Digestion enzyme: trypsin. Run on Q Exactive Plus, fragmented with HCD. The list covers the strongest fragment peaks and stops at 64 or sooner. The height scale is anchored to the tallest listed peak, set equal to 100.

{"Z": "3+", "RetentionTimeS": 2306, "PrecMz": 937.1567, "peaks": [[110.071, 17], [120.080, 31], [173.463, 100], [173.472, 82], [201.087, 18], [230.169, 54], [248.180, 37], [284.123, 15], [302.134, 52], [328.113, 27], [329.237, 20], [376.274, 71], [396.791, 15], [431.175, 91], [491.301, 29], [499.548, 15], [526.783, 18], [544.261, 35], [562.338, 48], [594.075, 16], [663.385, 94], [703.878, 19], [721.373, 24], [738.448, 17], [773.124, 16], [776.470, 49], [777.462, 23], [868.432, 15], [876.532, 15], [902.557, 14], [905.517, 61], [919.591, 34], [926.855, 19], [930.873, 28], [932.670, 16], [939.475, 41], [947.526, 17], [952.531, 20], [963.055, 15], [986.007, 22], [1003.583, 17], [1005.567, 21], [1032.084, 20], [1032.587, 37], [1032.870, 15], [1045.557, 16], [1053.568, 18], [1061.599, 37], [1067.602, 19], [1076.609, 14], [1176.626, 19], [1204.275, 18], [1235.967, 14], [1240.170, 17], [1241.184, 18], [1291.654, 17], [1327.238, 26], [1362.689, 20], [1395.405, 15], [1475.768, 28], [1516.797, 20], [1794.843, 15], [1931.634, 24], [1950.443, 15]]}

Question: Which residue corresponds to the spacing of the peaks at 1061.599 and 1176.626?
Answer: That is a gap of 115.027, so it matches aspartate (D) (residue mass 115.027).

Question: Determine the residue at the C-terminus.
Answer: K = lysine.

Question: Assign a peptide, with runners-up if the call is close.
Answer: (ac)-STAELATSYAALILADDGVEITADK(tmt) (0.99)

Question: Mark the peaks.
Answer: [(230.169, "whole tag"), (284.123, "b3-H2O+"), (302.134, "b3+"), (376.274, "y1+"), (431.175, "b4+"), (491.301, "y2+"), (544.261, "b5+"), (562.338, "y3+"), (663.385, "y4+"), (776.470, "y5+"), (905.517, "y6+"), (1061.599, "y8+"), (1176.626, "y9+"), (1291.654, "y10+"), (1362.689, "y11+"), (1475.768, "y12+")]